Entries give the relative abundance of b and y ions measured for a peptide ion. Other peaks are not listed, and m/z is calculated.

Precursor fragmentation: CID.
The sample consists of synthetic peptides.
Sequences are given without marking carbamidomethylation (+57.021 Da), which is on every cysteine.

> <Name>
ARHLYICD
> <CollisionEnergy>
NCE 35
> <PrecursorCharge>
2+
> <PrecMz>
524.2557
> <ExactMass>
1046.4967
# mz;Height;assignment
228.146;40;b2
294.075;589;y2
321.180;30;b5(2+)
365.204;50;b3
377.722;90;b6(2+)
407.159;280;y3
410.687;10;y6(2+)
457.737;999;b7(2+)
478.288;340;b4
570.223;210;y4
641.352;420;b5
683.307;50;y5
754.436;769;b6
820.366;80;y6

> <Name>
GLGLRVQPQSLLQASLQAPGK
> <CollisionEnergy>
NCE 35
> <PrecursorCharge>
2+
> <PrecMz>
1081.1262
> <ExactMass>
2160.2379
# mz;Height;assignment
301.187;30;y3
372.224;120;y4
497.319;60;b5
500.283;50;y5
518.799;20;b10(2+)
596.388;60;b6
613.367;90;y6
695.912;40;b13(2+)
700.399;190;y7
724.446;450;b7
731.430;60;b14(2+)
771.436;140;y8
774.946;30;b15(2+)
821.499;20;b8
831.489;50;b16(2+)
832.970;30;y16(2+)
895.518;60;b17(2+)
899.495;130;y9
911.021;20;y17(2+)
931.036;320;b18(2+)
949.558;150;b9
967.563;40;y18(2+)
979.563;30;b19(2+)
996.073;100;y19(2+)
1008.073;50;b20(2+)
1012.579;130;y10
1036.590;100;b10
1052.615;60;y20(2+)
1125.663;50;y11
1149.674;210;b11
1212.695;60;y12
1262.758;330;b12
1340.753;10;y13
1390.817;300;b13
1437.806;270;y14
1461.854;320;b14
1548.886;150;b15
1565.865;40;y15
1661.970;270;b16
1664.933;30;y16
1790.028;390;b17
1861.065;999;b18

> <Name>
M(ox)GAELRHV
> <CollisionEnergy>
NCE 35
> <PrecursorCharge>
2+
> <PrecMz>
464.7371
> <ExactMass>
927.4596
# mz;Height;assignment
205.064;190;b2
255.145;120;y2
276.101;170;b3
327.190;20;y5(2+)
337.668;20;b6(2+)
362.709;100;y6(2+)
391.219;20;y7(2+)
405.144;150;b4
406.198;999;b7(2+)
411.246;230;y3
518.228;40;b5
524.330;310;y4
653.373;390;y5
674.329;160;b6
724.410;90;y6
781.432;80;y7
811.388;100;b7

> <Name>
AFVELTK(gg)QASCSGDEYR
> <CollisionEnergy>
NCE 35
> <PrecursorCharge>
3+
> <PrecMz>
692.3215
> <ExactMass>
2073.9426
# mz;Height;assignment
219.113;140;b2
318.181;110;b3
338.182;80;y2
363.656;10;y6(2+)
443.672;300;y7(2+)
447.224;140;b4
452.250;10;b7(2+)
467.225;60;y3
487.188;350;y8(2+)
516.280;70;b8(2+)
522.706;170;y9(2+)
551.798;100;b9(2+)
560.308;290;b5
582.252;100;y4
586.735;420;y10(2+)
595.314;200;b10(2+)
639.273;270;y5
661.356;270;b6
675.330;100;b11(2+)
707.804;689;y11(2+)
718.846;60;b12(2+)
726.305;380;y6
747.356;60;b13(2+)
758.328;679;y12(2+)
814.870;460;y13(2+)
869.391;70;b15(2+)
879.392;609;y14(2+)
886.336;320;y7
903.493;230;b7
928.926;999;y15(2+)
950.923;20;b16(2+)
973.368;220;y8
1031.552;90;b8
1044.405;70;y9
1102.589;160;b9
1172.464;20;y10
1189.621;60;b10